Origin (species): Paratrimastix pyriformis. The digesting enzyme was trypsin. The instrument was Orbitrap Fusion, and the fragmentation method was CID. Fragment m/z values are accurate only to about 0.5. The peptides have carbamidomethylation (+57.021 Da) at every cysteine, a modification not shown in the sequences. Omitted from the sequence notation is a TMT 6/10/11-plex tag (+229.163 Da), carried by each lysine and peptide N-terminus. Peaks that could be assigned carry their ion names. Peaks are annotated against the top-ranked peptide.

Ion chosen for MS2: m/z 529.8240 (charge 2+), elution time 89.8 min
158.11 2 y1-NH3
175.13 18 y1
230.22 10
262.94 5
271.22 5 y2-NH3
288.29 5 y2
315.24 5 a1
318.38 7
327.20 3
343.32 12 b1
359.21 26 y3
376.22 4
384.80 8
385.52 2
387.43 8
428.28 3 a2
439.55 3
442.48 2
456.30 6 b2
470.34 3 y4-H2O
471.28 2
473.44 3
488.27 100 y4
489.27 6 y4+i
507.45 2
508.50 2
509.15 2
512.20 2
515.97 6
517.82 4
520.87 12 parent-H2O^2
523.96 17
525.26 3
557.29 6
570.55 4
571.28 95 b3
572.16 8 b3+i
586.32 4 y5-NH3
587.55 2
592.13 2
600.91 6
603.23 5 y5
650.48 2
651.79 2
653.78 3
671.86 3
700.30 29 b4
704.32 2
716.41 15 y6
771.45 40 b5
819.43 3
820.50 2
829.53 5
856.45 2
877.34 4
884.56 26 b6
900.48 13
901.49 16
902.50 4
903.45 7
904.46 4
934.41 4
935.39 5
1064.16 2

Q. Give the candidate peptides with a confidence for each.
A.
1) LLDEAIR (confidence 99%)

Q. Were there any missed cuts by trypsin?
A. The peptide contains none.

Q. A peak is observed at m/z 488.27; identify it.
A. m/z 488.27 represents y4, namely the last 4 residues (EAIR), charge 1+.

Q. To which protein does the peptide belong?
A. Nuclear pore protein (PAPYR_2077, A0ABQ8UST2), residues 668 to 674.

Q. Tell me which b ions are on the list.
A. b1, b2, b3, b4, b5 and b6.